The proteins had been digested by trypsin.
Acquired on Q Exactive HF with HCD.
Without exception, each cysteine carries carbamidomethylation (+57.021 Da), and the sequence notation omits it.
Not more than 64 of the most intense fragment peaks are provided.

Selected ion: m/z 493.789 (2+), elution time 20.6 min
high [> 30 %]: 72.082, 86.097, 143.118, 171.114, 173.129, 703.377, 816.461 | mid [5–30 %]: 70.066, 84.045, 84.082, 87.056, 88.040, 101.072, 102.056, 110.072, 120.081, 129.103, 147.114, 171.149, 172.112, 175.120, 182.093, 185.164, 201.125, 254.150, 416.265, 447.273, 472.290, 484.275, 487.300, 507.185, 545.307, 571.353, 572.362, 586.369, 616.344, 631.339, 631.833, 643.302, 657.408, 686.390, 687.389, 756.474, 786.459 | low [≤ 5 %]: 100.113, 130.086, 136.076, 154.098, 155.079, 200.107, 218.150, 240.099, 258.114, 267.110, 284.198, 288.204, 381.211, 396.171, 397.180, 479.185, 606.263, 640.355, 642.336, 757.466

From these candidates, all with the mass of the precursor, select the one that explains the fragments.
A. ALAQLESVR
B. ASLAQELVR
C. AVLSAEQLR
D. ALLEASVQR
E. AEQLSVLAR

Answer: C

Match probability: 0.99
Peak assignments:
72.082,Imm-V
84.045,Imm-E-H2O
86.097,Imm-L/I
101.072,Imm-Q
102.056,Imm-E
143.118,a(2)
171.114,b(2)
175.120,y(1)
284.198,b(3)
288.204,y(2)
416.265,y(3)
545.307,y(4)
616.344,y(5)
703.377,y(6)
816.461,y(7)
Likely also present: SLQEEHVAVAQLR, charge 3, m/z 493.94; its peaks: b(2) 201.125, y(4) 487.300, y(5) 586.369, y(6) 657.408, y(7) 756.474